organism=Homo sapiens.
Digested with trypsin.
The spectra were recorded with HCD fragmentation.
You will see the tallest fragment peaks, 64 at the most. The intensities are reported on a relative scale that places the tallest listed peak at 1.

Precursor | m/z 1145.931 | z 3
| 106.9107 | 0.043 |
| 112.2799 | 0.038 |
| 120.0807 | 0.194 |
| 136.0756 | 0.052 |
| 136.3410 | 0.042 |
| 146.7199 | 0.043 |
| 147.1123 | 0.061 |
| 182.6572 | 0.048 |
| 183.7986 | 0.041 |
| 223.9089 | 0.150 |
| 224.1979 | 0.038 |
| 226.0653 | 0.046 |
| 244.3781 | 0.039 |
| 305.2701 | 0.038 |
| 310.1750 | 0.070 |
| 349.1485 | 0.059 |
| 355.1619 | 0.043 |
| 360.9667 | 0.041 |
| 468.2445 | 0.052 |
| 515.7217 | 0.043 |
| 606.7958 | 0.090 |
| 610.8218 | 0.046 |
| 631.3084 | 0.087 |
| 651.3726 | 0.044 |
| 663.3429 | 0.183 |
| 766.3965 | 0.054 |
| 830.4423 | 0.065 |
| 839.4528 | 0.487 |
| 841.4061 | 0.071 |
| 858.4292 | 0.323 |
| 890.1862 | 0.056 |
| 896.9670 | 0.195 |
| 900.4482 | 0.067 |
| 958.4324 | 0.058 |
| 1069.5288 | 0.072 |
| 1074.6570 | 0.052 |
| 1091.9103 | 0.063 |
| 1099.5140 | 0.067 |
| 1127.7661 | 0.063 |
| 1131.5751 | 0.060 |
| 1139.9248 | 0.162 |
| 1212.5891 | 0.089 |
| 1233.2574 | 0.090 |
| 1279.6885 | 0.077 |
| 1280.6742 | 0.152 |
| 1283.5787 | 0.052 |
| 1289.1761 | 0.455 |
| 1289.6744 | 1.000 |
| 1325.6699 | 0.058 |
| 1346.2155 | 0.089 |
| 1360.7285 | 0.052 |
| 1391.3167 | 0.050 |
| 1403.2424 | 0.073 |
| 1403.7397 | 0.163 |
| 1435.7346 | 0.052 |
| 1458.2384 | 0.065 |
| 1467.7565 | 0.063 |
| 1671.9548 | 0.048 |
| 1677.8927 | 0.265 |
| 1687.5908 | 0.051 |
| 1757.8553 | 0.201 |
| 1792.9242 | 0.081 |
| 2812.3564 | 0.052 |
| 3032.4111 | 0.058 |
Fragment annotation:
m/z 147.1123: y1
m/z 310.1750: y2
m/z 651.3726: y5
m/z 766.3965: y6
m/z 1279.6885: y11
m/z 1677.8927: y15
m/z 839.4528: y15(2+)
m/z 1792.9242: y16
m/z 896.9670: y16(2+)
m/z 1289.1761: y23(2+)
m/z 631.3084: b5
m/z 858.4292: b7
m/z 1212.5891: b10
m/z 1325.6699: b11
m/z 1757.8553: b15
m/z 1360.7285: y12-H2O
m/z 830.4423: y15-H2O(2+)
m/z 1280.6742: y23-NH3(2+)
m/z 1458.2384: y26-NH3(2+)
m/z 841.4061: b7-NH3
m/z 1139.9248: precursor-NH3(3+)
m/z 355.1619: internal PQE
m/z 468.2445: internal PELQ
m/z 120.0807: F immonium
m/z 136.0756: Y immonium
m/z 1289.6744: y23(2+)+i
Leading candidate: YPELQNLPQELFAVDPTTVSQGLKDEVLYK at M+1 (fairly high)
Calculated monoisotopic mass: 3433.7657 Da
Share of listed intensity explained: 65%
Bond coverage: 11 of 29
From protein: Dual specificity protein phosphatase 12 (DUSP12, Q9UNI6)
Observed mass: 3434.771 Da (M+1 peak)
Residues whose order the peaks leave open: Y1-Q5, N6-L7, P8-E10, F12-V14, P16-V19, S20-K24, E26-L28